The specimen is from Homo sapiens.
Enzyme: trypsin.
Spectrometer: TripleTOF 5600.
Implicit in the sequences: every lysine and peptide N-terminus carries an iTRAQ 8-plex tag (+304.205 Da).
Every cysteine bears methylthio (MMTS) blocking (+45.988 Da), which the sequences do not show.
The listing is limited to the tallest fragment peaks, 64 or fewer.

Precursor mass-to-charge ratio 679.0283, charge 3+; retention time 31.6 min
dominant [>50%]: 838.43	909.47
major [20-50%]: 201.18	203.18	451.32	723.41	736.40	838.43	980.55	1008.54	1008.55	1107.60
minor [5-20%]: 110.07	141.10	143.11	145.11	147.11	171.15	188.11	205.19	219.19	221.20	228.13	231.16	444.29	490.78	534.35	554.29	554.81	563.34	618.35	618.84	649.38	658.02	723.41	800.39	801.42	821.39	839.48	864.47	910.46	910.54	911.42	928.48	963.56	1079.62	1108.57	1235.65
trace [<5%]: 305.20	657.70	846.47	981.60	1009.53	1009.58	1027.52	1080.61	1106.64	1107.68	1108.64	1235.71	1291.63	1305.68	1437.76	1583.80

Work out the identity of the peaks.
451.32 (y1) | 928.48 (y5) | 231.16 (b1 2+) | 723.41 (b3) | 838.43 (b4) | 909.47 (b5) | 1008.54 (b6) | 1107.60 (b7) | 1235.65 (b8) | 618.35 (b8 2+) | 534.35 (y2-CH4SO) | 649.38 (y3-CH4SO) | 864.47 (y5-CH4SO) | 910.46 (y5-H2O) | 1009.53 (y6-H2O) | 821.39 (b4-NH3) | 1305.68 (b9-NH3) | 980.55 (a6) | 657.70 (parent-CH4SO 3+)

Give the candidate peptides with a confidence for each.
RFDDAVVQSDM[Oxidation]K (0.99)

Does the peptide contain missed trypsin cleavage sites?
After R1; 1 in total.

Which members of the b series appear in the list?
b1, b3, b4, b5, b6, b7 and b8.